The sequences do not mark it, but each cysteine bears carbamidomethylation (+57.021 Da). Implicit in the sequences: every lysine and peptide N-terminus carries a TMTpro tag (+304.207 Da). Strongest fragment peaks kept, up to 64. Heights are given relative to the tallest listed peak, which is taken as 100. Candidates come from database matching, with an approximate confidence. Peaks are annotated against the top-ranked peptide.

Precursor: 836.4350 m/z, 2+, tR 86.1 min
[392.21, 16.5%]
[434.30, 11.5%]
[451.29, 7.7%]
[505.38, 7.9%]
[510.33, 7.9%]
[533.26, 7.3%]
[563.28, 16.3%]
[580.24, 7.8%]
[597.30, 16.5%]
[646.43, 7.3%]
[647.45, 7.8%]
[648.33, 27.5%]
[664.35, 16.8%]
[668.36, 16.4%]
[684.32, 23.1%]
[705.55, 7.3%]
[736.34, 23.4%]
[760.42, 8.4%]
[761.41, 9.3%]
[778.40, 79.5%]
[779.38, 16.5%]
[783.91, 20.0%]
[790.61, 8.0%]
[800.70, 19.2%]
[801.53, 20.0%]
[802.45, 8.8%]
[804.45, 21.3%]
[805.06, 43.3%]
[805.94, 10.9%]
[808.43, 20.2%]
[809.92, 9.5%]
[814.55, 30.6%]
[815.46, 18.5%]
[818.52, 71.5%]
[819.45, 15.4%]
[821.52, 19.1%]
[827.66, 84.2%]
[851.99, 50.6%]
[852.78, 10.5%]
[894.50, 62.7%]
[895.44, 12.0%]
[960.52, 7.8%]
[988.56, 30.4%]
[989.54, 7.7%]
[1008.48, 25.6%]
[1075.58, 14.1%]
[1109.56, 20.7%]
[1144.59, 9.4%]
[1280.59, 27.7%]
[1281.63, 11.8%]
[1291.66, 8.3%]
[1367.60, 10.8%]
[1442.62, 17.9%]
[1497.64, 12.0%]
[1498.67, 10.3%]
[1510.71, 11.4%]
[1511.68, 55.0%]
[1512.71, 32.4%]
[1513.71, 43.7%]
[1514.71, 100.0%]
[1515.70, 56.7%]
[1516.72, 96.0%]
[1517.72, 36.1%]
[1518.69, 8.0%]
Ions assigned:
510.33,y4
597.30,y5
684.32,y6
894.50,y8
1008.48,y9
1109.56,y10
1280.59,y12
392.21,b1
563.28,b3
664.35,b4
778.40,b5
988.56,b7
1075.58,b8
1497.64,b12
580.24,y5-NH3
646.43,b4-H2O
647.45,b4-NH3
760.42,b5-H2O
761.41,b5-NH3
1144.59,b9-H2O
1291.66,b10-H2O
960.52,a7
827.66,prec-H2O++
895.44,y8 isotope
989.54,b7 isotope
1281.63,y12 isotope
1498.67,b12 isotope
Putative peptide: SGNTNPLSSFSTR (99%)
Modified residues: only the fixed ones
Molecular formula: C64[13C]7H115N19[15N]2O25
Theoretical neutral mass: 1670.8549 Da
Error: +0.4 ppm
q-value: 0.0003
From protein: Proto-oncogene c-Rel (REL, Q04864)
Position in protein: 422-434

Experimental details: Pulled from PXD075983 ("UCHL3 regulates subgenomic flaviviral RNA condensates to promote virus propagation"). Sample organism: Homo sapiens. The sample: strain: HEK293; material: streptavidin pulldown of cell lysate; extract: biotinylated proteins (BASU proximity labelling, streptavidin enrichment); mixed conditions: ZIKV sfRNA-BoxB or control RNA motif, Zika virus or mock infection. Enzyme: trypsin. The spectra come from Q Exactive HF, and fragmentation was by CID. Expect fragment mass errors of up to 0.5 m/z.